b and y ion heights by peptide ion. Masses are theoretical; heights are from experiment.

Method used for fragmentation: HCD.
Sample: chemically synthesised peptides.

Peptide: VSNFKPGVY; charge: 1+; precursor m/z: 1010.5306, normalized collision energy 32
    182.08:40 (y1)
    187.11:100 (b2)
    281.15:70 (y2)
    301.15:999 (b3)
    435.22:380 (y4)
    448.22:370 (b4)
    563.32:290 (y5)
    576.31:60 (b5)
    673.37:110 (b6)
    710.39:20 (y6)
    730.39:50 (b7)
    829.46:90 (b8)

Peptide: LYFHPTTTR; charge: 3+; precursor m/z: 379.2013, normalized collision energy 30
    175.12:70 (y1)
    277.15:10 (b2)
    288.16:70 (y5^2)
    356.69:180 (y6^2)
    377.21:30 (y3)
    430.72:10 (b7^2)
    478.26:80 (y4)
    511.76:50 (y8^2)
    575.31:999 (y5)
    712.37:90 (y6)

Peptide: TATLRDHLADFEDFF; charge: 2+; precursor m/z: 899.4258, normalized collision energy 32
    166.09:60 (y1)
    173.09:50 (b2)
    274.14:40 (b3)
    313.15:120 (y2)
    398.21:130 (b7^2)
    454.75:130 (b8^2)
    490.27:150 (b9^2)
    543.32:40 (b5)
    547.78:759 (b10^2)
    621.32:140 (b11^2)
    658.35:100 (b6)
    685.84:200 (b12^2)
    743.35:999 (b13^2)
    795.41:240 (b7)
    816.89:60 (b14^2)
    908.49:220 (b8)
    979.53:160 (b9)
    1094.56:230 (b10)
    1241.63:40 (b11)
    1370.67:50 (b12)
    1485.70:100 (b13)

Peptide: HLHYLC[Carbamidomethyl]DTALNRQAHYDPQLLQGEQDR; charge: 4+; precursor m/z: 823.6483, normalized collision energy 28
    175.12:247 (y1)
    251.15:999 (b2)
    290.15:32 (y2)
    366.67:43 (y6^2)
    388.21:118 (b3)
    418.20:86 (y3)
    423.21:43 (y7^2)
    470.21:43 (b7^2)
    543.78:43 (y9^2)
    547.25:97 (y4)
    551.27:32 (b4)
    565.28:32 (b14^3)
    592.31:730 (y10^2)
    604.27:752 (y5)
    610.97:140 (b15^3)
    649.82:21 (y11^2)
    664.36:54 (b5)
    665.32:54 (b16^3)
    703.66:881 (b17^3)
    732.33:838 (y6)
    736.01:75 (b18^3)
    778.70:752 (b19^3)
    785.06:97 (y20^3)
    799.88:32 (y13^2)
    811.90:43 (b13^2)
    816.39:387 (b20^3)
    823.40:892 (y21^3)
    845.41:881 (y7)
    847.41:301 (b14^2)
    854.09:97 (b21^3)
    896.77:32 (b22^3)
    899.43:21 (y15^2)
    914.44:86 (y23^3)
    915.94:236 (b15^2)
    939.41:107 (b7)
    958.50:430 (y8)
    968.79:75 (y24^3)
    997.48:118 (b16^2)
    1014.48:548 (y25^3)
    1034.50:43 (y17^2)
    1052.18:43 (y26^3)
    1054.99:698 (b17^2)
    1086.55:279 (y9)
    1103.52:32 (b18^2)
    1126.56:21 (y19^2)
    1167.55:75 (b19^2)
    1183.61:752 (y10)
    1224.09:43 (b20^2)
    1224.58:54 (b10)
    1234.60:32 (y21^2)
    1280.63:32 (b21^2)
    1298.63:118 (y11)
    1314.61:32 (y22^2)
    1371.16:43 (y23^2)
    1452.69:32 (y24^2)
    1461.70:54 (y12)

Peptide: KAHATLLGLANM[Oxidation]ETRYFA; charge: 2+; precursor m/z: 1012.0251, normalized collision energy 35
    200.14:303 (b2)
    337.20:999 (b3)
    408.24:732 (b4)
    509.28:428 (b5)
    622.37:553 (b6)
    657.34:732 (y5)
    735.45:607 (b7)
    786.38:250 (y6)
    792.47:214 (b8)
    905.56:339 (b9)
    912.46:250 (y16^2)
    933.41:196 (y7)
    1047.46:196 (y8)
    1118.49:232 (y9)
    1231.58:143 (y10)
    1288.60:571 (y11)
    1401.68:178 (y12)

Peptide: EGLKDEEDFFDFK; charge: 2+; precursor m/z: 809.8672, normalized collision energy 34
    147.11:589 (y1)
    187.07:240 (b2)
    294.18:999 (y2)
    300.16:50 (b3)
    409.21:270 (y3)
    543.28:90 (b5)
    556.28:190 (y4)
    660.29:130 (y10^2)
    672.32:90 (b6)
    703.34:260 (y5)
    801.36:90 (b7)
    818.37:90 (y6)
    916.39:160 (b8)
    947.41:90 (y7)
    1063.46:70 (b9)
    1076.46:120 (y8)
    1191.48:350 (y9)
    1210.53:30 (b10)
    1319.58:90 (y10)
    1325.55:100 (b11)

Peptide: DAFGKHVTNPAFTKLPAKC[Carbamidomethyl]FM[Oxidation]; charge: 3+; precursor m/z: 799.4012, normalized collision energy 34
    166.05:230 (y1)
    187.07:130 (b2)
    313.12:180 (y2)
    334.14:100 (b3)
    385.17:80 (y6^2)
    391.16:50 (b4)
    473.15:170 (y3)
    485.74:140 (b9^2)
    519.26:30 (b5)
    534.27:140 (b10^2)
    556.29:90 (y9^2)
    569.79:200 (b11^2)
    601.25:180 (y4)
    629.82:70 (y10^2)
    643.32:90 (b12^2)
    656.32:60 (b6)
    672.28:60 (y5)
    693.84:50 (b13^2)
    713.86:30 (y12^2)
    755.38:170 (b7)
    757.89:50 (b14^2)
    769.34:999 (y6)
    814.43:150 (b15^2)
    821.41:50 (y14^2)
    856.43:80 (b8)
    870.94:20 (y15^2)
    882.42:300 (y7)
    898.48:30 (b17^2)
    939.47:60 (y16^2)
    970.47:200 (b9)
    1010.52:70 (y8)
    1111.56:80 (y9)
    1138.56:90 (b11)
    1258.63:50 (y10)
    1285.63:60 (b12)

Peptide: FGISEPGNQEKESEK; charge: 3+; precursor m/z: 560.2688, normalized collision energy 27
    147.11:20 (y1)
    205.10:140 (b2)
    318.18:50 (b3)
    363.19:20 (y3)
    405.21:20 (b4)
    492.23:40 (y4)
    524.75:20 (y9^2)
    534.26:20 (b5)
    573.28:999 (y10^2)
    620.33:20 (y5)
    637.80:90 (y11^2)
    681.31:689 (y12^2)
    737.85:190 (y13^2)
    749.37:10 (y6)
    766.37:370 (y14^2)
    1145.54:70 (y10)

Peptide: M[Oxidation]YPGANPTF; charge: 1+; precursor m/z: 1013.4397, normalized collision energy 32
    166.09:30 (y1)
    267.13:160 (y2)
    311.11:230 (b2)
    364.19:609 (y3)
    408.16:90 (b3)
    465.18:80 (b4)
    478.23:160 (y4)
    536.22:150 (b5)
    650.26:120 (b6)
    703.34:999 (y7)
    866.40:40 (y8)

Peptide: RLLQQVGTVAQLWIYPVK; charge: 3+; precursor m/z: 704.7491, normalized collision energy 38
    147.11:280 (y1)
    246.18:100 (y2)
    256.17:90 (b4^2)
    270.19:50 (b2)
    320.20:140 (b5^2)
    343.23:999 (y3)
    369.73:70 (b6^2)
    383.28:170 (b3)
    398.25:30 (b7^2)
    448.77:90 (b8^2)
    498.30:30 (b9^2)
    506.30:649 (y4)
    511.34:360 (b4)
    533.82:30 (b10^2)
    597.85:10 (b11^2)
    619.38:160 (y5)
    639.39:619 (b5)
    654.39:40 (b12^2)
    738.46:220 (b6)
    747.43:50 (b13^2)
    795.48:220 (b7)
    805.46:300 (y6)
    896.53:360 (b8)
    918.54:160 (y7)
    995.60:170 (b9)
    1046.60:70 (y8)
    1066.64:140 (b10)
    1117.64:100 (y9)
    1194.70:130 (b11)
    1307.78:70 (b12)
    1374.78:20 (y12)

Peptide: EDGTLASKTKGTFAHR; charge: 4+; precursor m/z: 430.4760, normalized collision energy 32
    156.59:100 (y2^2)
    175.12:440 (y1)
    192.11:70 (y3^2)
    245.08:30 (b2)
    265.65:110 (y4^2)
    306.50:30 (y8^3)
    312.18:370 (y2)
    316.17:60 (y5^2)
    344.68:100 (y6^2)
    349.20:70 (y9^3)
    378.21:410 (y10^3)
    383.21:509 (y3)
    401.89:949 (y11^3)
    408.73:130 (y7^2)
    439.59:529 (y12^3)
    459.25:330 (y8^2)
    473.27:110 (y13^3)
    492.28:210 (y14^3)
    523.30:300 (y9^2)
    530.28:290 (y4)
    530.62:70 (y15^3)
    566.81:769 (y10^2)
    602.33:999 (y11^2)
    631.33:80 (y5)
    658.88:320 (y12^2)
    688.35:420 (y6)
    709.40:30 (y13^2)
    816.45:130 (y7)
    917.50:170 (y8)

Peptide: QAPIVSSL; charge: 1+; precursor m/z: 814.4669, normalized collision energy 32
    132.10:30 (y1)
    200.10:240 (b2)
    219.13:240 (y2)
    297.16:340 (b3)
    306.17:120 (y3)
    405.23:170 (y4)
    410.24:270 (b4)
    509.31:290 (b5)
    596.34:60 (b6)
    615.37:999 (y6)
    683.37:40 (b7)
    686.41:60 (y7)

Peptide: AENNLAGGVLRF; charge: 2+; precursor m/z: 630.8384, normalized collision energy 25
    166.09:80 (y1)
    201.09:90 (b2)
    315.13:50 (b3)
    322.19:60 (y2)
    429.17:110 (b4)
    435.27:70 (y3)
    530.80:50 (y10^2)
    534.34:30 (y4)
    542.26:270 (b5)
    548.30:90 (b11^2)
    591.36:110 (y5)
    613.29:100 (b6)
    648.38:609 (y6)
    719.42:999 (y7)
    826.41:20 (b9)
    832.50:180 (y8)
    939.49:10 (b10)
    946.55:100 (y9)
    1060.59:110 (y10)
    1095.59:20 (b11)

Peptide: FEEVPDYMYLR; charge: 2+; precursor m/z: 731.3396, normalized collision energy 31
    175.12:40 (y1)
    277.12:450 (b2)
    406.16:370 (b3)
    451.27:20 (y3)
    479.23:70 (y7^2)
    505.23:20 (b4)
    582.31:20 (y4)
    745.37:240 (y5)
    860.40:50 (y6)
    957.45:999 (y7)
    1056.52:100 (y8)
    1185.56:160 (y9)
    1314.60:20 (y10)